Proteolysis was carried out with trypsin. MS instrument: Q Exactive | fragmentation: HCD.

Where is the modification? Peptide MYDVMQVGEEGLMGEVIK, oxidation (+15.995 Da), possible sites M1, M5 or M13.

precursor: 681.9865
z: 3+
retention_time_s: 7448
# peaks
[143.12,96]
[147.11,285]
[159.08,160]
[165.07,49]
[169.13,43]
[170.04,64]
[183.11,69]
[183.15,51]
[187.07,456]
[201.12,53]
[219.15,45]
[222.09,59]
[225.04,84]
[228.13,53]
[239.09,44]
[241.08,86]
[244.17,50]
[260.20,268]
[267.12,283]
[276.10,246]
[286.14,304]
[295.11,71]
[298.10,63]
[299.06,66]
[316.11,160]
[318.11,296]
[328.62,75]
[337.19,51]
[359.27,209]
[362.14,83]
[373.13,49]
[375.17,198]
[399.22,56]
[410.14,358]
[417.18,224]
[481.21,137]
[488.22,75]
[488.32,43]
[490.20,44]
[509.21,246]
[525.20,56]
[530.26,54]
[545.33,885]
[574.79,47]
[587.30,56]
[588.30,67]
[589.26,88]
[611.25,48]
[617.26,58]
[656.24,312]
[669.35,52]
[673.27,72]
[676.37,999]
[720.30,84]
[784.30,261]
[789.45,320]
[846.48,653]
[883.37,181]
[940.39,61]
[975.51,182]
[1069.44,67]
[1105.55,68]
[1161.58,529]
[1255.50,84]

MYDVM[Oxidation]QVGEEGLMGEVIK, modified at M5. It is M5, and not M1, that fits b2 at 295.11, b3 at 410.14 and b4 at 509.21. Placement on M5 fits y6 at 676.37, y8 at 846.48 and y11 at 1161.58; placement on M13 does not.

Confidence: 0.99
Ion assignments:
147.11: y1
159.08: internal-GE-28
187.07: internal-GE
228.13: internal-QV
260.20: y2
267.12: a2
276.10: internal-M[Oxidation]Q
286.14: internal-VGE
295.11: b2
298.10: internal-GEE-18
316.11: internal-GEE
318.11: internal-MGE
359.27: y3
362.14: internal-DVM[Oxidation]
373.13: internal-GEEG
375.17: internal-VM[Oxidation]Q
399.22: internal-GEVI
410.14: b3
417.18: internal-MGEV
481.21: a4
490.20: internal-DVM[Oxidation]Q
509.21: b4
525.20: internal-YDVM[Oxidation]
545.33: y5
656.24: b5
676.37: y6
720.30: b6-64
784.30: b6
789.45: y7
846.48: y8
883.37: b7
940.39: b8
975.51: y9
1069.44: b9
1161.58: y11
1255.50: b11